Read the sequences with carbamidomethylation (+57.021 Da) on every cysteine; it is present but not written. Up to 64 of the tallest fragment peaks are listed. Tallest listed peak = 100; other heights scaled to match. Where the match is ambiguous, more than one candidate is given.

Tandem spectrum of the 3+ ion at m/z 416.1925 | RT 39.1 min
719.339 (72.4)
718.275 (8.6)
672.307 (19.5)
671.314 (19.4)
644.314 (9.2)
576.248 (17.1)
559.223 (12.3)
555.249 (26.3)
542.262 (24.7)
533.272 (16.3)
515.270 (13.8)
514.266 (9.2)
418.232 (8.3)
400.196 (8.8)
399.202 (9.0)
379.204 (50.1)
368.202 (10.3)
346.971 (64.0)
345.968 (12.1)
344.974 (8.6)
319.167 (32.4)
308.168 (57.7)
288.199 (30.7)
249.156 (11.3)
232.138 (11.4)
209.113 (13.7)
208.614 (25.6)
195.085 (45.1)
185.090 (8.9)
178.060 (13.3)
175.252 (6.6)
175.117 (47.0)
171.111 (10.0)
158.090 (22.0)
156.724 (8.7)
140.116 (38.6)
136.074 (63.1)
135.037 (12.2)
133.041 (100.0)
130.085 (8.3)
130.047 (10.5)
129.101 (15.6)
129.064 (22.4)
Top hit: GHLAYECPSGR (prob. 0.99)
Mods: only the fixed ones
Formula: C52H79N17O17S
Matched intensity: 53%
Cleavages seen: 9 of 10
Precursor neutral mass: 1245.556 Da
Identified fragments: 133.041 = immonium C(cam) | 136.074 = immonium Y | 158.090 = y1-NH3 | 175.117 = y1 | 185.090 = PS internal | 195.085 = b2 | 208.614 = y4++ | 209.113 = y4++ iso1 | 232.138 = y2 | 308.168 = b3 | 319.167 = y3 | 379.204 = b4 | 542.262 = b5 | 559.223 = y5-NH3 | 576.248 = y5 | 671.314 = b6

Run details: RNA-centric pull-down of plant proteins with RNA fragment baits; proteomic LC-MS/MS on an Orbitrap Exploris 480. Sample details: organism: Nicotiana benthamiana. The digesting enzyme was trypsin. The instrument in this experiment was Orbitrap Exploris 480; ions were fragmented by HCD.